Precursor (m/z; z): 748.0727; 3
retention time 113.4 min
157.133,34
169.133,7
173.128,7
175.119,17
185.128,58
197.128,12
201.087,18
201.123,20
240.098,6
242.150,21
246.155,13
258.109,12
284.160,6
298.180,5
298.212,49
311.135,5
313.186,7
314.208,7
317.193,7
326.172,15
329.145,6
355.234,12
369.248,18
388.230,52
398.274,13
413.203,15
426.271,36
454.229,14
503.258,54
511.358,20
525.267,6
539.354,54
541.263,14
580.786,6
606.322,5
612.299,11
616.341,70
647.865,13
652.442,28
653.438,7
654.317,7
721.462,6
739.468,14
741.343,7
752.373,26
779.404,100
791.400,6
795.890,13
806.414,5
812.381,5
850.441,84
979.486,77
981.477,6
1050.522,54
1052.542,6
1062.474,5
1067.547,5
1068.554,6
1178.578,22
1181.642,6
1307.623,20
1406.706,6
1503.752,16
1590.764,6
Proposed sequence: AILAGLISPVEQAEAYLDAAAR (confident)
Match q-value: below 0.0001
From protein: Amidase (Pden_2671, A1B5G4)
Assigned peaks: 157.133 (a(2)), 169.133 (internal-PV-CO), 173.128 (internal-IS-CO), 175.119 (y(1)), 185.128 (b(2)), 197.128 (internal-PV), 201.087 (internal-AE), 201.123 (internal-IS), 240.098 (internal-EQ-H2O), 242.150 (internal-LAG), 246.155 (y(2)), 258.109 (internal-EQ), 284.160 (internal-SPV), 298.212 (b(3)), 311.135 (internal-EQA-H2O), 314.208 (internal-LIS), 317.193 (y(3)), 326.172 (internal-PVE), 329.145 (internal-EQA), 355.234 (internal-ILAG), 369.248 (b(4)), 388.230 (y(4)), 398.274 (a(5)), 413.203 (internal-SPVE), 426.271 (b(5)), 454.229 (internal-PVEQ), 503.258 (y(5)), 511.358 (a(6)), 525.267 (internal-PVEQA), 539.354 (b(6)), 580.786 (y(11)-H2O 2+), 616.341 (y(6)), 652.442 (b(7)), 654.317 (y(12) 2+), 721.462 (b(8)-H2O), 739.468 (b(8)), 752.373 (y(14) 2+), 779.404 (y(7)), 795.890 (y(15) 2+), 850.441 (y(8)), 979.486 (y(9)), 1050.522 (y(10)), 1178.578 (y(11)), 1307.623 (y(12)), 1503.752 (y(14)), 1590.764 (y(15))

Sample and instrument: Material from Paracoccus denitrificans SD1 was analysed. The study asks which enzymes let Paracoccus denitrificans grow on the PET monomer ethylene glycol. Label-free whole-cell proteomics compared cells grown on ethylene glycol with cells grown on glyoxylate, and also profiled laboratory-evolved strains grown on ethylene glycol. Recorded for this sample: material: cells. Enzyme: trypsin. How were the spectra acquired? On Orbitrap Exploris 480, using HCD.